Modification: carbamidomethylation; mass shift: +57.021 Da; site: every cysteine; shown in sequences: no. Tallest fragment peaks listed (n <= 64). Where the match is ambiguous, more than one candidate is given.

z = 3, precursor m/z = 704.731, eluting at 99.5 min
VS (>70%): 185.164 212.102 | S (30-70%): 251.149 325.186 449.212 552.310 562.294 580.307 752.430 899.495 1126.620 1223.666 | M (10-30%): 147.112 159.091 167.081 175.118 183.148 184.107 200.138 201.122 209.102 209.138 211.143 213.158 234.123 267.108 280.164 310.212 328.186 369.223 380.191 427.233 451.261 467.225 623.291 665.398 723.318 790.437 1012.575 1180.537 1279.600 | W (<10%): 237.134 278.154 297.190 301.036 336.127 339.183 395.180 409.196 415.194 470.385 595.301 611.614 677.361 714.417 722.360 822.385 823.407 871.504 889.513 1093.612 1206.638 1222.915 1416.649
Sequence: LHESIPIVPNLFSLTYIR
Confidence: confident, 99%
Calculated mass: 2111.1779 Da
Explained intensity: 62%
Bond coverage: 15 of 17
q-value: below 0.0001
Protein match: Lipoprotein signal peptidase (lspA, A0A0K2G8T8)
Residues: 35-52
Protein's organism: Nitrospira moscoviensis
Neutral mass: 2111.171 Da
Stretches of unproven order: L1-H2, Y16-I17
Peak assignments: 175.12 [y1], 451.26 [y3], 552.31 [y4], 665.40 [y5], 752.43 [y6], 899.50 [y7], 1012.58 [y8], 1126.62 [y9], 1223.67 [y10], 251.15 [b2], 380.19 [b3], 467.23 [b4], 580.31 [b5], 677.36 [b6], 339.18 [b6++], 790.44 [b7], 889.51 [b8], 1206.64 [y10-NH3], 449.21 [b4-H2O], 562.29 [b5-H2O], 871.50 [b8-H2O], 183.15 [int(IP-CO)], 184.11 [int(PN-CO)], 201.12 [int(SI)], 211.14 [int(IP)], 212.10 [int(PN)], 267.11 [int(HE)], 310.21 [int(PIV)], 325.19 [int(PNL)]
Probable co-eluting peptide: VIDIWAHVTEQVANEMMK (3+, m/z 705.35): 147.11 [y1], 213.16 [b2], 278.15 [y2], 328.19 [b3], 723.32 [y6], 822.39 [y7], 1279.60 [y11], 1416.65 [y12]

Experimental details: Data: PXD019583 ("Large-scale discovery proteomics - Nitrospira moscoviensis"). Sampled organism(s): Nitrospira moscoviensis. Sample conditions: run type: fraction series; strain: M-1; genome: NZ_CP011801.1; material: cells; medium: NOB mineral salts medium with nitrite; setting: membrane bioreactor, steady state; extract: soluble protein fraction, high pH reversed-phase fractionated; fraction: high pH fraction 8. Protease: trypsin. Data acquired on Q Exactive.